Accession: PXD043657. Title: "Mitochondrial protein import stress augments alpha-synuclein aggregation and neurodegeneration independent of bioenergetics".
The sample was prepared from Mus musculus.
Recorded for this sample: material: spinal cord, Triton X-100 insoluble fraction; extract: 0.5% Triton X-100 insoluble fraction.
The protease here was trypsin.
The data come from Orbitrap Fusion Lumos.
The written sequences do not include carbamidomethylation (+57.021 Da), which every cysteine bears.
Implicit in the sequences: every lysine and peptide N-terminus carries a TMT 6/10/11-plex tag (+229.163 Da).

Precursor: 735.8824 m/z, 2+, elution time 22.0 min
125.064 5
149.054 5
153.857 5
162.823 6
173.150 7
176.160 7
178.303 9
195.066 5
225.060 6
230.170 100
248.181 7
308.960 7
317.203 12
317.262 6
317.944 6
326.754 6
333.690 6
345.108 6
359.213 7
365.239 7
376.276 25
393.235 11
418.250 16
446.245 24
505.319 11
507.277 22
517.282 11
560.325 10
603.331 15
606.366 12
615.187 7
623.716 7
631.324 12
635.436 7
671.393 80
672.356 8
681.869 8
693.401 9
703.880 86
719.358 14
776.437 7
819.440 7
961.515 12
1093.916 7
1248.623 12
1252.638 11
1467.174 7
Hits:
  SEANM(ox)STEK | 99%
PTMs: oxidation on M5
Elemental formula: C54[13C]8H105N13[15N]2O23S
Calculated mass: 1469.7438 Da
Mass error: +4.4 ppm
Explained intensity: 51%
Bond coverage: 8 of 8
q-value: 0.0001
Protein match: SAFB-like transcription modulator (Sltm, Q8CH25)
Neutral mass: 1469.750 Da
Fragment ions: 230.170 (intact tag), 317.203 (b1+), 376.276 (y1+), 418.250 (a2+), 446.245 (b2+), 505.319 (y2+), 517.282 (b3+), 603.331 (a4+), 606.366 (y3+), 631.324 (b4+), 693.401 (y4+), 703.880 (p-CH4SO++), 776.437 (y5-CH4SO+), 961.515 (y7-CH4SO+)